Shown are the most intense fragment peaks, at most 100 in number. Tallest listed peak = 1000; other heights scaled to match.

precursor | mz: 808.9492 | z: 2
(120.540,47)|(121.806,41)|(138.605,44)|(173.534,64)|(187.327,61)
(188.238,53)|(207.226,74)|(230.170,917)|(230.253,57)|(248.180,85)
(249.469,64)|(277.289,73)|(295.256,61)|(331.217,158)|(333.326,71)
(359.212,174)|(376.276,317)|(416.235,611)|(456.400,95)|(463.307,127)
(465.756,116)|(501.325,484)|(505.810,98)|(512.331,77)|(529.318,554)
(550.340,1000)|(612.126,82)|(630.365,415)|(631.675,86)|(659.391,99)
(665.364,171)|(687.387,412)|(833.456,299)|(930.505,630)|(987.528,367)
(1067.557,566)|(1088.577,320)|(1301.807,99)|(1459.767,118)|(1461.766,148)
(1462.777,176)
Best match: (tmt)-EGITGPPADSSK(tmt) [99%]
Mods: a TMT 6/10/11-plex tag on the N-terminus and a TMT 6/10/11-plex tag on K12
Explained intensity: 81%
Backbone bonds with an ion: 10 of 11
From protein: Calpastatin (CAST, P20810)
Location: 213-224
Protein's organism: Homo sapiens
Stretches of unproven order: P7-A8
Marked peaks:
376.276  y(1) +K(tmt)
463.307  y(2) +S
550.340  y(3) +S
665.364  y(4) +D
833.456  y(6) +PA
930.505  y(7) +P
465.756  y(7)++
987.528  y(8) +G
1088.577  y(9) +T
359.212  b(1) +(tmt)-E
416.235  b(2) +G
529.318  b(3) +I
630.365  b(4) +T
687.387  b(5) +G
1067.557  b(9)
331.217  a(1)
501.325  a(3)
659.391  a(5)
230.170  whole tag

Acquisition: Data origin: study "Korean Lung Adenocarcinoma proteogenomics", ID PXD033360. Organism(s): Homo sapiens. The sample: material: lung tissue; clinical group: never-smoker lung adenocarcinoma without EGFR or ALK alteration; extract: tryptic peptides, high-pH reversed-phase fraction, global proteome; fraction: 4. For digestion, trypsin was used. The measurements used Q Exactive as the mass spectrometer and HCD for fragmentation.